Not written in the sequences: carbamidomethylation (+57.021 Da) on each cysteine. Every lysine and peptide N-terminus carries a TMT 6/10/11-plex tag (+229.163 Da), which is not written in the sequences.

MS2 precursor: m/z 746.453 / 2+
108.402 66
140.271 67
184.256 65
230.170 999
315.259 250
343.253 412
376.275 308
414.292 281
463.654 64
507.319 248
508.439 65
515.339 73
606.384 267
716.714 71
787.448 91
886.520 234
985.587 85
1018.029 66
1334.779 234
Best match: LATGNTVVMK - secure, 99%
Mods: only the fixed ones | Chemical formula: C60[13C]8H120N14[15N]2O18S | Theoretical neutral mass: 1490.8896 Da | Intensity explained: 82% | Taxon: Homo sapiens | Measured neutral mass: 1490.891 Da | Order not shown by the fragments: G4-T6
What each peak is:
108.402 66 none
140.271 67 none
184.256 65 none
230.170 999 whole tag
315.259 250 a1
343.253 412 b1
376.275 308 y1
414.292 281 b2
463.654 64 none
507.319 248 y2
508.439 65 none
515.339 73 b3
606.384 267 y3
716.714 71 none
787.448 91 b6
886.520 234 b7
985.587 85 b8
1018.029 66 none
1334.779 234 none

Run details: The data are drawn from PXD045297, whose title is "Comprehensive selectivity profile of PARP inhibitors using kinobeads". The sample was taken from Homo sapiens. The sample: material: lysate mix of HEK293, K-562, HepG2 cells and placenta; method: kinobeads pull-down, TMT labelled. Protease for the digest: trypsin.